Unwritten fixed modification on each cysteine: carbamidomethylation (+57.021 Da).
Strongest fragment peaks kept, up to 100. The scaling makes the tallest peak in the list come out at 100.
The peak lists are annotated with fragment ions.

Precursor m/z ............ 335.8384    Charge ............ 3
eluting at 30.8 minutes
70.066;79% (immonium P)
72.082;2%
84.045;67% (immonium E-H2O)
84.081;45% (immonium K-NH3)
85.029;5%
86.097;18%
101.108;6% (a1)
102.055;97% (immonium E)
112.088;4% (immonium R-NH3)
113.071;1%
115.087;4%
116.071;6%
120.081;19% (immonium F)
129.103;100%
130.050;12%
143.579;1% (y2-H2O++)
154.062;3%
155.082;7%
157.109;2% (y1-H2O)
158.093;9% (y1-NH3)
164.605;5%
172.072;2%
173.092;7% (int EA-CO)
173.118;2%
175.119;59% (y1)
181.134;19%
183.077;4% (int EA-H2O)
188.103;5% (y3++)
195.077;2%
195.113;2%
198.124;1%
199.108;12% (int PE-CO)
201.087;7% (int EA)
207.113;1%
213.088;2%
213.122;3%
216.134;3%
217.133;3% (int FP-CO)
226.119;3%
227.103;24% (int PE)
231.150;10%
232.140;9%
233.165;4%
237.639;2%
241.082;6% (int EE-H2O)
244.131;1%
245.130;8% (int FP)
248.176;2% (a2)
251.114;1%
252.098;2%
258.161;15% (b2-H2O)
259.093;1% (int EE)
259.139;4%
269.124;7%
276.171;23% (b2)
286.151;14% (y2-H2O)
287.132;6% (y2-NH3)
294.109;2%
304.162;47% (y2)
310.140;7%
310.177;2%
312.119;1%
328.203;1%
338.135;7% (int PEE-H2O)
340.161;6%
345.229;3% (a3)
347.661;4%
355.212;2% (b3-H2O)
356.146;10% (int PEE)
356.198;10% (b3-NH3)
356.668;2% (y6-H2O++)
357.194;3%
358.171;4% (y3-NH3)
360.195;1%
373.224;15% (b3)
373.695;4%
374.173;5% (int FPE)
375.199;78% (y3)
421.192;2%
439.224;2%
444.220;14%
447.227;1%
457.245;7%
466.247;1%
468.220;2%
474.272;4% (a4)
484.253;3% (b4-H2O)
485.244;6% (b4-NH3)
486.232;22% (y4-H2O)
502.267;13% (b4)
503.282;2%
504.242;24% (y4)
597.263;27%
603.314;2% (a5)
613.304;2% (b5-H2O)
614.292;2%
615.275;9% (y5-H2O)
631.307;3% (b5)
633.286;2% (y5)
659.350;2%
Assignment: KFPEEAER
Match probability: 99%
Chemical formula: C44H68N12O15 | Calculated mass: 1004.4927 Da | Mass error: +0.7 ppm | Bonds covered: 6 of 7 | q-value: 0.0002 | Protein match: TPR domain protein (PBR_1107, D8E017) | Location: 136-143

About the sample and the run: Organism: Segatella baroniae B14. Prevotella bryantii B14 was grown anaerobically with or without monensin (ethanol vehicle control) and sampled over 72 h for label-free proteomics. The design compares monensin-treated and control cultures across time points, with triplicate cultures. Experimental condition: strain: B14; material: cells; medium: M2-B. The peptides result from digestion with trypsin. MS/MS on Q Exactive HF, fragmentation by HCD.